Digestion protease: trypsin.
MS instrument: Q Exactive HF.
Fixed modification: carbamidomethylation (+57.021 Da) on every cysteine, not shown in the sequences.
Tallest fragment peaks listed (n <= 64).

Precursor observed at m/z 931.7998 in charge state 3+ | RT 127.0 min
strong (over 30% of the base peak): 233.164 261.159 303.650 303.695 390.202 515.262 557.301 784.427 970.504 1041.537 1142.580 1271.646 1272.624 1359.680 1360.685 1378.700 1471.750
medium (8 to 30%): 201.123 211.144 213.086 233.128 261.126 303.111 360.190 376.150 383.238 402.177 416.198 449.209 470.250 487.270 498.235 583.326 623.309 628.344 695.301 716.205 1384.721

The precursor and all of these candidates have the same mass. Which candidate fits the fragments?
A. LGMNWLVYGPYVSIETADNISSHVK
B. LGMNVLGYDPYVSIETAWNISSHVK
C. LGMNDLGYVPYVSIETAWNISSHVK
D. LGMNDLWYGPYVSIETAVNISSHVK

Which one? B, LGMNVLGYDPYVSIETAWNISSHVK.

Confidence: 99%
Peaks accounted for: 1471.75: y13 | 1271.65: y11 | 1142.58: y10 | 784.43: y7 | 970.50: y8 | 1041.54: y9 | 557.30: y5 | 515.26: b5 | 213.09: internal-DP | 402.18: internal-GMNV | 1384.72: y12 | 487.27: a5 | 376.15: internal-YDP | 383.24: y3 | 303.11: internal-GMN | 498.24: b5-NH3 | 360.19: internal-PYV | 416.20: b4 | 628.34: b6 | 201.12: internal-SI